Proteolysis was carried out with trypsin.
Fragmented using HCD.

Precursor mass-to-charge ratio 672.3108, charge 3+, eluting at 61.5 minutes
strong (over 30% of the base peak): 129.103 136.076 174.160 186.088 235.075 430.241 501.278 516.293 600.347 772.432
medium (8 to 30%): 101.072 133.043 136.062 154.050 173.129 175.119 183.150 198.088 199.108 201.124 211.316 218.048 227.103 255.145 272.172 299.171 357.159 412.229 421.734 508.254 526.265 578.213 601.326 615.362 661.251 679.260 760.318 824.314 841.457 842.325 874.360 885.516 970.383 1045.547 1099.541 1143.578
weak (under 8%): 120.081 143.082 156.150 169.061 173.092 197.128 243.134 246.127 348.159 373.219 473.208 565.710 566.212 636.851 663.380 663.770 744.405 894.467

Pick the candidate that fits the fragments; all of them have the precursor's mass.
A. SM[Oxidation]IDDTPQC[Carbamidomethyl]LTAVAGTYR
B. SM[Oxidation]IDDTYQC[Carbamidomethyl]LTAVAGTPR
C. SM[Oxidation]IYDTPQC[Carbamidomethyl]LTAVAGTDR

(B)
Number of matched b and y ions: 5 for A, 15 for B and 3 for C.

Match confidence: 0.99
Ions assigned: 101.072 (imm(Q)) | 133.043 (imm(C(cam))) | 136.076 (imm(Y)) | 173.092 (internal-TA) | 175.119 (y1) | 199.108 (internal-TP) | 235.075 (b2) | 255.145 (y2-NH3) | 272.172 (y2) | 348.159 (b3) | 373.219 (y3) | 412.229 (y4-H2O) | 430.241 (y4) | 501.278 (y5) | 578.213 (b5) | 600.347 (y6) | 661.251 (b6-H2O) | 679.260 (b6) | 772.432 (y8) | 824.314 (b7-H2O) | 842.325 (b7) | 885.516 (y9) | 970.383 (b8) | 1045.547 (y10)
Probably mixed in: ANIPIM[Oxidation]DTGENPEVPFPR [z=3] - 186.088 (b2) | 299.171 (b3) | 516.293 (y4) | 615.362 (y5) | 744.405 (y6) | 841.457 (y7)